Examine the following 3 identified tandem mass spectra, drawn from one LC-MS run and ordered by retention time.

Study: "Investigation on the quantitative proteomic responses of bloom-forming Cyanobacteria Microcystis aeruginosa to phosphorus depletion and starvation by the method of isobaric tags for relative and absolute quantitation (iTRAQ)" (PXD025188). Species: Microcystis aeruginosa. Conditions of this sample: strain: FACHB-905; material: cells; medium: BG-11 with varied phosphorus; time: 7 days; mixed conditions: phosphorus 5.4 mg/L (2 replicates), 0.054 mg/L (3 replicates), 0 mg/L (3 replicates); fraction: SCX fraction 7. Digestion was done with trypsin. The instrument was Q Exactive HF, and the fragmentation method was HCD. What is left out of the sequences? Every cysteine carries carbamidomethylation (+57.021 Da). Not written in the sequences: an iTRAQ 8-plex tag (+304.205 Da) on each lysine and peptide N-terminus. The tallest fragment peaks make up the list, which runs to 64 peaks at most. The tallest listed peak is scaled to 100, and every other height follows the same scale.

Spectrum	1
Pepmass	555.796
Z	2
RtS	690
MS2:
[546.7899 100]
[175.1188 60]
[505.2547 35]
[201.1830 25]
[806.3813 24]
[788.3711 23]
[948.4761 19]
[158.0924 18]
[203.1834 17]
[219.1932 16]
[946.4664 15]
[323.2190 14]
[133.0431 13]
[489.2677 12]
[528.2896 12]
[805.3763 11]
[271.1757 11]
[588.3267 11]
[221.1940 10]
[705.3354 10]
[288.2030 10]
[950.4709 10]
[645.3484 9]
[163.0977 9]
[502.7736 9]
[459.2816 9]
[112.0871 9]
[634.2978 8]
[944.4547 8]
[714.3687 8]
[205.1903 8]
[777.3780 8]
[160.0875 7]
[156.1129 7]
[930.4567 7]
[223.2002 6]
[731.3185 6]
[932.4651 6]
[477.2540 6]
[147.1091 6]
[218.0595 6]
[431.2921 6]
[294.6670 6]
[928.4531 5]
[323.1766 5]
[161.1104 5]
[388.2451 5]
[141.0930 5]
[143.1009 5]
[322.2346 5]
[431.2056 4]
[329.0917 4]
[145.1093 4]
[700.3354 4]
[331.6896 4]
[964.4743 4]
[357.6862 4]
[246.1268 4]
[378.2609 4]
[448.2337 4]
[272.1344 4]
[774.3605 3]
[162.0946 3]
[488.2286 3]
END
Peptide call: TAEGCLR (confidence 0.95)
Molecular formula: C38[13C]7H79N14[15N]O15S | Calculated mass: 1109.5806 Da | Precursor neutral mass: 1109.577 Da
Assigned peaks: 112.0871 immonium R-NH3, 133.0431 immonium C(cam), 158.0924 y1-NH3, 175.1188 y1, 218.0595 internal-GC, 271.1757 y2-NH3, 288.2030 y2, 378.2609 a1, 431.2056 y3-NH3, 448.2337 y3, 488.2286 y4-NH3, 505.2547 y4, 546.7899 prec-H2O²⁺, 588.3267 b3-H2O, 634.2978 y5, 645.3484 b4-H2O, 705.3354 y6, 805.3763 b5-H2O

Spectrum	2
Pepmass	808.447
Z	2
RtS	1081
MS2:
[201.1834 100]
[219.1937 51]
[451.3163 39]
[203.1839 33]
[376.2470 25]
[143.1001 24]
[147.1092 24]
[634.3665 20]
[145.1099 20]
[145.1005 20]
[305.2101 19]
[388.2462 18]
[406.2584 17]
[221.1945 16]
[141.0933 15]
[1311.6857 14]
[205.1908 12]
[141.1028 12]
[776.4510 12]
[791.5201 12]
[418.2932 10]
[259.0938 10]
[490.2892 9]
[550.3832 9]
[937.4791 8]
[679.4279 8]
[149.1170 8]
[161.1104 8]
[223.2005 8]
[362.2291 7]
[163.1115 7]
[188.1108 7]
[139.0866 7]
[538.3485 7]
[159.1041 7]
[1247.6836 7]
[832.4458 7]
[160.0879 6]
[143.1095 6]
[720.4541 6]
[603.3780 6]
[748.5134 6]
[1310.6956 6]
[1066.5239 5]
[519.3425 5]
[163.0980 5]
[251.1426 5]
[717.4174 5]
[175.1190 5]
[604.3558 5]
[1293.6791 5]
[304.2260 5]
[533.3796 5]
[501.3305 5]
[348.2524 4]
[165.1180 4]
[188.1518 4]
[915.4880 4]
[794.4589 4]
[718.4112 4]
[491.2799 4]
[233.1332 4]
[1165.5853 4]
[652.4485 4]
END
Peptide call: ANLNDM(+15.99)VSK (confidence 0.90)
Molecular formula: C54[13C]14H118N18[15N]2O22S | Calculated mass: 1614.8861 Da | Precursor neutral mass: 1614.879 Da
Assigned peaks: 305.2101 intact tag, 348.2524 a1, 376.2470 b1, 451.3163 y1, 490.2892 b2, 538.3485 y2, 603.3780 b3, 717.4174 b4, 720.4541 y4-CH4SO, 776.4510 prec-CH4SO²⁺, 832.4458 b5, 1165.5853 b8

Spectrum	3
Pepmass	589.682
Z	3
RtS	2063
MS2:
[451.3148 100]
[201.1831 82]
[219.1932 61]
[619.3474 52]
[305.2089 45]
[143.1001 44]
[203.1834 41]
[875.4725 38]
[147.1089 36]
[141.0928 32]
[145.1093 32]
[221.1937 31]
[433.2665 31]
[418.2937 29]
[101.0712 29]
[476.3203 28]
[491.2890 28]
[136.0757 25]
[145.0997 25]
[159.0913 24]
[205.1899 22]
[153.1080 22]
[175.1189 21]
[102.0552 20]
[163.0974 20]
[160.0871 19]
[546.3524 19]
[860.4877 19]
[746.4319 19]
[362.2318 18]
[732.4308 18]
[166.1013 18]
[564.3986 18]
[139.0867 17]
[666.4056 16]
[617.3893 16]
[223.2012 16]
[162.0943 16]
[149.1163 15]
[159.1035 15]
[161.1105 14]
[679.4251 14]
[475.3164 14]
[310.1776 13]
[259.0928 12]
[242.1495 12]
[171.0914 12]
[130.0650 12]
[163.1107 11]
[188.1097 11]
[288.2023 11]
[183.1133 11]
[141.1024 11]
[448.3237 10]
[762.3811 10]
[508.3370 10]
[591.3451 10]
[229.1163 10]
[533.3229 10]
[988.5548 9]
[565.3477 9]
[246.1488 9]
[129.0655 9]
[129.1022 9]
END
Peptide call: QLAEELLTNK (confidence 0.90)
Molecular formula: C64[13C]14H135N19[15N]2O24 | Calculated mass: 1766.0399 Da | Precursor neutral mass: 1766.024 Da
Assigned peaks: 101.0712 immonium Q, 102.0552 immonium E, 305.2089 intact tag, 433.2665 b1, 451.3148 y1, 546.3524 b2, 617.3893 b3, 666.4056 y3, 746.4319 b4, 875.4725 b5, 988.5548 b6